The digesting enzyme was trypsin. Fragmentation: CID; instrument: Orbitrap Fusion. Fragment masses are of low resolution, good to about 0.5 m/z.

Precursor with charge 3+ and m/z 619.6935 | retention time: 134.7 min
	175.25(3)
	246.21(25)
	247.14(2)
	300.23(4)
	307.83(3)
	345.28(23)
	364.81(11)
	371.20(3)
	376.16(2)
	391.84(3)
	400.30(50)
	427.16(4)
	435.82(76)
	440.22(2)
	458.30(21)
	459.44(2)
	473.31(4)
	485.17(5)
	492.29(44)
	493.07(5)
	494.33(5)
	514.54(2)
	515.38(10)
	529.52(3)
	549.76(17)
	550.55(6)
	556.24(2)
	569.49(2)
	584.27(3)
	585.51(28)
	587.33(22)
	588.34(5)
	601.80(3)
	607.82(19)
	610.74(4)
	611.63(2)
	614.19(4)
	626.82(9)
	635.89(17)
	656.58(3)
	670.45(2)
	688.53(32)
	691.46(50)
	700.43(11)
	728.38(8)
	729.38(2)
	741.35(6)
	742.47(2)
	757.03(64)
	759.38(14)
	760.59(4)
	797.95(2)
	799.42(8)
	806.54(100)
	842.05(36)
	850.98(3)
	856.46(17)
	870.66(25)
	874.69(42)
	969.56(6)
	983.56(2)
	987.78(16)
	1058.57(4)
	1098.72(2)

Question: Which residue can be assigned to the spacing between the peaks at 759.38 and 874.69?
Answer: Observed difference: 115.31. Matching residue: aspartate (D). Residue mass: 115.03.

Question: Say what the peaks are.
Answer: y1 175.25, y2 246.21, y3 345.28, y4 458.30, y5 587.33, y6 688.53, y7 759.38, y8 874.69, y9 987.78, y9(2+) 494.33, y10 1058.57, b3 515.38, b5 728.38, b5(2+) 364.81, b6 799.42, b6(2+) 400.30, b7 870.66, b7(2+) 435.82, b8 983.56, b8(2+) 492.29, b9 1098.72, b9(2+) 549.76, b10(2+) 585.51, b11(2+) 635.89, b13(2+) 757.03, b14(2+) 806.54, b15(2+) 842.05, y5-H2O 569.49, y8-H2O 856.46, y9-H2O 969.56, b11-H2O(2+) 626.82, b12-H2O(2+) 691.46, b12(2+) or a5 700.43, y4+i 459.44, y5+i 588.34, b5+i 729.38

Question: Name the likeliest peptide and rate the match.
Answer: [TMT6plex]-TLAVNAALDATELVAR
Posterior probability: 99%

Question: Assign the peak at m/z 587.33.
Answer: Ion y5 is the peak at m/z 587.33: the last 5 residues (ELVAR), charge 1+.

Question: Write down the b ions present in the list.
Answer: b3, b5, b6, b7, b8, b9, b10, b11, b13, b14 and b15.